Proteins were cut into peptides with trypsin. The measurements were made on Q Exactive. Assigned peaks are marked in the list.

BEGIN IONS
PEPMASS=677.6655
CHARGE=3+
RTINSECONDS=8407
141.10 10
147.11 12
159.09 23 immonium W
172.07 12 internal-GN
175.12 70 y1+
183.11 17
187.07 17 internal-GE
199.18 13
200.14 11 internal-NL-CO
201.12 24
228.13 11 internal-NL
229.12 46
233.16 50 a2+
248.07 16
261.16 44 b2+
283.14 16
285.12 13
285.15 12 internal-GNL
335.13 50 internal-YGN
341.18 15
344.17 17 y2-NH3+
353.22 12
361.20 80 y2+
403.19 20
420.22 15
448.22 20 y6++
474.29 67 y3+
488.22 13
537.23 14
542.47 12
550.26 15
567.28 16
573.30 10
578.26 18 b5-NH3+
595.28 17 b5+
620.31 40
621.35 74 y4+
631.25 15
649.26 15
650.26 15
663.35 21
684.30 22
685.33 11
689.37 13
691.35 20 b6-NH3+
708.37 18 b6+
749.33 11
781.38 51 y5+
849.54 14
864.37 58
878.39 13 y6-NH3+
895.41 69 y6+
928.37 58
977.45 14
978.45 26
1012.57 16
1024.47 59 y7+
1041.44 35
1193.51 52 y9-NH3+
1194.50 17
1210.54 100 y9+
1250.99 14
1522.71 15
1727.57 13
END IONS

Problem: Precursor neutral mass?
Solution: Neutral mass = 3 × (m/z − 1.00728) = 2029.975 Da.

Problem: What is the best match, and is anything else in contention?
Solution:
  IFYGNLLGEENC(+57.02)FLWR, very strong

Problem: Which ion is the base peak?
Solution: m/z 1210.54 is y9+: the last 9 residues (GEENCFLWR), charge 1+.